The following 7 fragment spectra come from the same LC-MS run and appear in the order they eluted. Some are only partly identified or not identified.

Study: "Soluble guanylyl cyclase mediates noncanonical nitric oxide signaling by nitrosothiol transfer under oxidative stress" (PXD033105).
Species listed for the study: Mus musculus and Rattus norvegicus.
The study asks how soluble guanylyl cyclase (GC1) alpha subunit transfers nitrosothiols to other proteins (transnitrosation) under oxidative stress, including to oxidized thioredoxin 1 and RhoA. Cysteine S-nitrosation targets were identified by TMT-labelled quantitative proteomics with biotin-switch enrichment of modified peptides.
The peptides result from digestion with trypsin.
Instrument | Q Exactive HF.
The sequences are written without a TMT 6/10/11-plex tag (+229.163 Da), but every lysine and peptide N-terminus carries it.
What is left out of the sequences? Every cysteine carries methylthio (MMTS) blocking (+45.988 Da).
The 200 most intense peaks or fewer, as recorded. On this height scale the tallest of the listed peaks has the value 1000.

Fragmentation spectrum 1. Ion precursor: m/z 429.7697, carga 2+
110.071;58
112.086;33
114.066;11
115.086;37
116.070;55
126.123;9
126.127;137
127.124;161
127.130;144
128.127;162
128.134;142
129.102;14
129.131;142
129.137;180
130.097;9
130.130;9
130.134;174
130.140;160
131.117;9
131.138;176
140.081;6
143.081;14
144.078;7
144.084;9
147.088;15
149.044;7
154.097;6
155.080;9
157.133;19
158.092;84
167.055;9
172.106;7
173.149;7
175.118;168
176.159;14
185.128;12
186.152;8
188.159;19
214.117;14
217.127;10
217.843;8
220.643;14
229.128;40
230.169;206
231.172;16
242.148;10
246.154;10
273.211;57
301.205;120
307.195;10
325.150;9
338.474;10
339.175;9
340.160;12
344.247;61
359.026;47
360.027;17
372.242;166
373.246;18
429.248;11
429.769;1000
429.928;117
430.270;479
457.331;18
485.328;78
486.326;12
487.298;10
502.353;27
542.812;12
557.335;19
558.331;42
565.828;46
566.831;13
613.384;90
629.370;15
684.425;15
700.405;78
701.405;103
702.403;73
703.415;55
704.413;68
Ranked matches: unknown

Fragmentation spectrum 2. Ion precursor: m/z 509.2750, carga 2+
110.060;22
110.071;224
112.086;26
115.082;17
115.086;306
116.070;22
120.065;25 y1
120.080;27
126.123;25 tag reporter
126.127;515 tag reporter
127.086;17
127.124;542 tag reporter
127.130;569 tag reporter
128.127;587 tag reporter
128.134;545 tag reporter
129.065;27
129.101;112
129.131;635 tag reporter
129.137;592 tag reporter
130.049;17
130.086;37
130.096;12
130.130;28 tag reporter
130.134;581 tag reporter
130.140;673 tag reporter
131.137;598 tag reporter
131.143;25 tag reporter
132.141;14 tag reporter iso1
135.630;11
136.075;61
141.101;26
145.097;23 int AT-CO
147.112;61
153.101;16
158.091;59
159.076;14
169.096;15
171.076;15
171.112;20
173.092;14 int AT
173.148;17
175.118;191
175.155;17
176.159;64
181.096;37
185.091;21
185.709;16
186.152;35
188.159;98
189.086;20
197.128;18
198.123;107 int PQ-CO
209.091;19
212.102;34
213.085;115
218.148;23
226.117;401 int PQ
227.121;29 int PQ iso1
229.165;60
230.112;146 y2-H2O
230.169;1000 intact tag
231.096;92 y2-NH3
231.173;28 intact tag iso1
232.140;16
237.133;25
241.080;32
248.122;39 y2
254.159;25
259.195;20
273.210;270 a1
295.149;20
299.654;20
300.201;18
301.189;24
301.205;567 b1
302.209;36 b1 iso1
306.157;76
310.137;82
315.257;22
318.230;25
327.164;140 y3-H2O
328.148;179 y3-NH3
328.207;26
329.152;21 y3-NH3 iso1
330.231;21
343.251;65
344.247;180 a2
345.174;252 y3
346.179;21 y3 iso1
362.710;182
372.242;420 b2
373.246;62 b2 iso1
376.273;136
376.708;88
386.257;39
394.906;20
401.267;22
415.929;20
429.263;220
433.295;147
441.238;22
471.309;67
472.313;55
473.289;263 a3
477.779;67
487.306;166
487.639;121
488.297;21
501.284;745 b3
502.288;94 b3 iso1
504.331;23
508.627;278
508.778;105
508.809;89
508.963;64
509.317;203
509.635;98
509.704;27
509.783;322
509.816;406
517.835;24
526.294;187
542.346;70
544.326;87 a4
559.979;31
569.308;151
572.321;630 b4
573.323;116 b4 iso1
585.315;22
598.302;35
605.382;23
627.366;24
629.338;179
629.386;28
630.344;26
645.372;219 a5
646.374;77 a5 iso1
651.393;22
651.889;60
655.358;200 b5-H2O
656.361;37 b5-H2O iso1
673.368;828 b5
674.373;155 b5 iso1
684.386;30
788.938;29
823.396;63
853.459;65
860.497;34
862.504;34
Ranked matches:
- AAEATPQT (85%)
PTMs: only the fixed ones
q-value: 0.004

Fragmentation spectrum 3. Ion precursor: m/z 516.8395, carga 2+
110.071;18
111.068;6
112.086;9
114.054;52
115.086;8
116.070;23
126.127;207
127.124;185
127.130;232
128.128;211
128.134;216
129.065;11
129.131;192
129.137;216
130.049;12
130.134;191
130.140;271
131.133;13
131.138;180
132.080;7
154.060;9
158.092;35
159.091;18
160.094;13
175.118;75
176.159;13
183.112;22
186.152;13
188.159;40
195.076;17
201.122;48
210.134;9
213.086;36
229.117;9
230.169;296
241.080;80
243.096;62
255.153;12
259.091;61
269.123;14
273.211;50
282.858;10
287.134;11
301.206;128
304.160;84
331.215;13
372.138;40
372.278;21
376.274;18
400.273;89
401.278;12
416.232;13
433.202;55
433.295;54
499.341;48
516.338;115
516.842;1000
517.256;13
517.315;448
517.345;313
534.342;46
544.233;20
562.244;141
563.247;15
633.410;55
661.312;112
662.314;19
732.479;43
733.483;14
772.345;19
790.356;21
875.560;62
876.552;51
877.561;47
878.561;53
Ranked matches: no confident match

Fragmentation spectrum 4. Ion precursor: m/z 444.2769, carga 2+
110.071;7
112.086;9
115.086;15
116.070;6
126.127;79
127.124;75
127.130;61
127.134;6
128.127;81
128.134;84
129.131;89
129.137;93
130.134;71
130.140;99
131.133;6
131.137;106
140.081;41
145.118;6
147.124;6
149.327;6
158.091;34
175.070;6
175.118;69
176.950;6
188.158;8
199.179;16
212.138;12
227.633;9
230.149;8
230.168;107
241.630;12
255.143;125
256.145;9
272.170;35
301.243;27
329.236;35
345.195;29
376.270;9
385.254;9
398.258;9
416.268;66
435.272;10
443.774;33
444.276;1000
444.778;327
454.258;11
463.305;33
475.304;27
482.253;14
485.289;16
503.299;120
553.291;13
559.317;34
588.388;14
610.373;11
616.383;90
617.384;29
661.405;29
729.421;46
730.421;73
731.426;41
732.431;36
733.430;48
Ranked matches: unknown

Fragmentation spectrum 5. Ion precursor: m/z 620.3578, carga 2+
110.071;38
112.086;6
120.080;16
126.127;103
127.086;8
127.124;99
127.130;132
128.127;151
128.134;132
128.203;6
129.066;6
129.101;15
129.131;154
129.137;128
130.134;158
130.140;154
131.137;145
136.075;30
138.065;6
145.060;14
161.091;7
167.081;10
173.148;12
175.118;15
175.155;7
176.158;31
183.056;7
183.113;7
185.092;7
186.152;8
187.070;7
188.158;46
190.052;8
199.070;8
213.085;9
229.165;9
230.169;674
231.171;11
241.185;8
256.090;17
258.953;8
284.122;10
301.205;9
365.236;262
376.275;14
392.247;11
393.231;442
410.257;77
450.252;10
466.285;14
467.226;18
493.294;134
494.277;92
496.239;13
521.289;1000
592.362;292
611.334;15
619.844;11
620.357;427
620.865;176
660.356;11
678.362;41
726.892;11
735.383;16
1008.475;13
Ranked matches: no peptide assigned

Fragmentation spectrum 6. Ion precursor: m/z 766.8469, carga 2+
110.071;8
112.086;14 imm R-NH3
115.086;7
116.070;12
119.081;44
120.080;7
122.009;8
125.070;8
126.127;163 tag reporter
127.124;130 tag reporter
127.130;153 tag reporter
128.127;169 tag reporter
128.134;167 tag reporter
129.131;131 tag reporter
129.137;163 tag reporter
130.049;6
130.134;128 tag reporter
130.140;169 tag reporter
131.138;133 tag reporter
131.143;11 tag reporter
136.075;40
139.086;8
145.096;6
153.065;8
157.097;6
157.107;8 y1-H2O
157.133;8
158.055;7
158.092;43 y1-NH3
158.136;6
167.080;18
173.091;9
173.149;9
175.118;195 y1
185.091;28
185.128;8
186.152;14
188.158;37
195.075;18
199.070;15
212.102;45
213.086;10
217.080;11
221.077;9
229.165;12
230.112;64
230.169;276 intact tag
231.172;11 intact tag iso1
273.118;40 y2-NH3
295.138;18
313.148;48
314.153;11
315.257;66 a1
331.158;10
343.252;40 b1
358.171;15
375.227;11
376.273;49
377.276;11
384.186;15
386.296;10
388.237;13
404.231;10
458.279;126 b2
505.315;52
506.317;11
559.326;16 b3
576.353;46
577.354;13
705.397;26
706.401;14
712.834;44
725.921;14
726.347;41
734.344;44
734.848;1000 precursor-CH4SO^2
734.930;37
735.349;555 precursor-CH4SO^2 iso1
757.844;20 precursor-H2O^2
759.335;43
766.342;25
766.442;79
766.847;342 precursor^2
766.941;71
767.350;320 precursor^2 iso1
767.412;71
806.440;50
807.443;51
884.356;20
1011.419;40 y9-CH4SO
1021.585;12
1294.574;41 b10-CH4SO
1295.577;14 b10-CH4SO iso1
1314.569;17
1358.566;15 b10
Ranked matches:
- LDTM[Oxidation]STTCVDR (55%)

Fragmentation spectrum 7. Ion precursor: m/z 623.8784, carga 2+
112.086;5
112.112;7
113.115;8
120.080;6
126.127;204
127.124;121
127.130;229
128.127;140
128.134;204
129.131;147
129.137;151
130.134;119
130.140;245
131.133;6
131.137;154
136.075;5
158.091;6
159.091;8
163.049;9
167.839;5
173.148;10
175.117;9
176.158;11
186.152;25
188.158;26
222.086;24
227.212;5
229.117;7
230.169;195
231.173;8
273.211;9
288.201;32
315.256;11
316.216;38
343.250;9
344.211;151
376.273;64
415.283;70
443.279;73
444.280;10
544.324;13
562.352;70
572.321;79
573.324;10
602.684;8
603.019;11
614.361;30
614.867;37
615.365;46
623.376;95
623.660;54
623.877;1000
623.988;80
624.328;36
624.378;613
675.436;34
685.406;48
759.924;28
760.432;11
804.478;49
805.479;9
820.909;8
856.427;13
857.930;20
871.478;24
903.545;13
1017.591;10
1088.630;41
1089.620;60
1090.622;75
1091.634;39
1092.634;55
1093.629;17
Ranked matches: unassigned